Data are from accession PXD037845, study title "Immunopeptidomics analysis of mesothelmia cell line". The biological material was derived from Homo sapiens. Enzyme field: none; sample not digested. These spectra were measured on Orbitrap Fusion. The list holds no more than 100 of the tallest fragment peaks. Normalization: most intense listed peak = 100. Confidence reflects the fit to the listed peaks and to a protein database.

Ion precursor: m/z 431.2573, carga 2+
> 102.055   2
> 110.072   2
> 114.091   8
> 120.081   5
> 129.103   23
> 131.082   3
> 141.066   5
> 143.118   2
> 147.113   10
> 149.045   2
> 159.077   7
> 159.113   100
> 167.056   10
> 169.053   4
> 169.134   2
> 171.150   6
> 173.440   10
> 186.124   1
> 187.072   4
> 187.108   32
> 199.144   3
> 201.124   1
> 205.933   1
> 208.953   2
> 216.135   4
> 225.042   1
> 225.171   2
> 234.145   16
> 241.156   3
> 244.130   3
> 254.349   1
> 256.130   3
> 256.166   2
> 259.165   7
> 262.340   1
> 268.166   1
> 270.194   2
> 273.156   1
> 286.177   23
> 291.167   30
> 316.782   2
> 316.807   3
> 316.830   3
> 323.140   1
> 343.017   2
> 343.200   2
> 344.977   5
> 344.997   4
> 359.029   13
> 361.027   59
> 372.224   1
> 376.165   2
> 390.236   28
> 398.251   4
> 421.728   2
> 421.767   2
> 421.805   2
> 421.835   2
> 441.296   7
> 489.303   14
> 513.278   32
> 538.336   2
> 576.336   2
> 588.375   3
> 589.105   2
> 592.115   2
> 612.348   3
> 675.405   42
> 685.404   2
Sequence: SVSVVVGSK
Conf.: very high, 99%
Modifications: none | Error: +3.8 ppm | Share of listed intensity explained: 59% | Cleavages seen: 7 of 8 | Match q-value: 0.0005 | Protein: Fibrocystin-L (PKHD1L1, Q86WI1) | Taxon: Homo sapiens
Fragment assignments: 129.103 (y1-H2O), 147.113 (y1), 159.113 (a2), 171.150 (internal-VV-CO), 187.108 (b2), 199.144 (internal-VV), 216.135 (y2-H2O), 234.145 (y2), 244.130 (internal-VGS), 256.130 (b3-H2O), 256.166 (internal-VVG), 273.156 (y3-H2O), 286.177 (y6-NH3^2), 291.167 (y3), 343.200 (internal-VVGS), 372.224 (y4-H2O), 390.236 (y4), 489.303 (y5), 588.375 (y6), 675.405 (y7)